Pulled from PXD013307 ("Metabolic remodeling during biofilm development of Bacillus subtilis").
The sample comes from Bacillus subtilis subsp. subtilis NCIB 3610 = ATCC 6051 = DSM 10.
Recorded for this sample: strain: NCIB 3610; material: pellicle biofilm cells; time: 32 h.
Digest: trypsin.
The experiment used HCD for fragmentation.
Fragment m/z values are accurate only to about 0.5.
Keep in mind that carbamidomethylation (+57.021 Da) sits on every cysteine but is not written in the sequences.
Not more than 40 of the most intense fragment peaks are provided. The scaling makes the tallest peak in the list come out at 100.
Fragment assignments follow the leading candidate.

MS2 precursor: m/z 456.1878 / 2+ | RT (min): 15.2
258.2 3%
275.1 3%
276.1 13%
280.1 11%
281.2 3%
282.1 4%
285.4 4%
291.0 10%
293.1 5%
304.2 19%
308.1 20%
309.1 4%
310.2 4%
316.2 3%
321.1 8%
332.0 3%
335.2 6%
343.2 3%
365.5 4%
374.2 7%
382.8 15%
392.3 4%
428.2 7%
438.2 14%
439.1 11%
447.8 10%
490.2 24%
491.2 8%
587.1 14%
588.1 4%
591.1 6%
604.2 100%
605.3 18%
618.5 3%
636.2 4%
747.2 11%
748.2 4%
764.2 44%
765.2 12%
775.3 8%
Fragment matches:
604.2: y5
764.2: y6
490.2: y4
308.1: b2
304.2: y2
605.3: y5 isotope
382.8: y6++
587.1: y5-NH3
765.2: y6 isotope
747.2: y6-NH3
280.1: a2
291.0: b2-NH3
491.2: y4 isotope
591.1: b5-NH3
588.1: y5-NH3 isotope
748.2: y6-NH3 isotope
Top candidate: FCNGEER (high)
Modifications: only the fixed ones
Calculated monoisotopic mass: 910.3603 Da
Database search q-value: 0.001
Protein: Type II restriction enzyme BsuMI component YdiR (ydiR, O35025)
Location: 109-115
Protein's organism: Bacillus subtilis
Precursor neutral mass: 910.361 Da